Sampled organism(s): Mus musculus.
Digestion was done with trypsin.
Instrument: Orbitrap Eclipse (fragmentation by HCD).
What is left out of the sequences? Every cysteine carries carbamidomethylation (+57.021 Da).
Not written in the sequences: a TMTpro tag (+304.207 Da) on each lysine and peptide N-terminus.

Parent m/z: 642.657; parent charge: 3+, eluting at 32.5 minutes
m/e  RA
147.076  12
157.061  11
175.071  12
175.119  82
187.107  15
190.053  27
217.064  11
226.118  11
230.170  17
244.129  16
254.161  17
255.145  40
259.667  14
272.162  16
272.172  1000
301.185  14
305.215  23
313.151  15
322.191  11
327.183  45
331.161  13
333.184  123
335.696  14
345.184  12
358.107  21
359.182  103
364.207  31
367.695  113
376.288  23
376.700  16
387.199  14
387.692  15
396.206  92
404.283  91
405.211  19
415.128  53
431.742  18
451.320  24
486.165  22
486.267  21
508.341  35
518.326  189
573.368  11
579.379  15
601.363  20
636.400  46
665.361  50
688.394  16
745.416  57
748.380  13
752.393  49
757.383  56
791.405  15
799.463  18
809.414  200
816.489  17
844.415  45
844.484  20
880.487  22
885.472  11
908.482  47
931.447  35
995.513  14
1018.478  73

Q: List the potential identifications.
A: VNM[Oxidation]SGVSSSN[Deamidated]GVVDPR - good

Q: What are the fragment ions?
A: int. SS-CO at 147.08, int. SS-H2O at 157.06, int. SS at 175.07, y1 at 175.12, int. VS at 187.11, int. SGV-H2O at 226.12, int. SGV at 244.13, y2-H2O at 254.16, y2-NH3 at 255.15, y2 at 272.17, tag ion at 305.22, int. SGVS at 331.16, a1 at 376.29, y3 at 387.20, b1 at 404.28, y4 at 486.27, b2 at 518.33, b3-CH4SO at 601.36, b3 at 665.36, b4-CH4SO at 688.39, b5-CH4SO at 745.42, b4 at 752.39, y7 at 757.38, b5-H2O at 791.41, b5 at 809.41, y8 at 844.42, b6-CH4SO at 844.48, a6 at 880.49, b6 at 908.48, y9 at 931.45, b7 at 995.51, y10 at 1018.48

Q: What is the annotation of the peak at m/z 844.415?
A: m/z 844.415 = y8; the last 8 residues (SNGVVDPR), charge 1+.

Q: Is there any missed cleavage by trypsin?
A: No site was missed.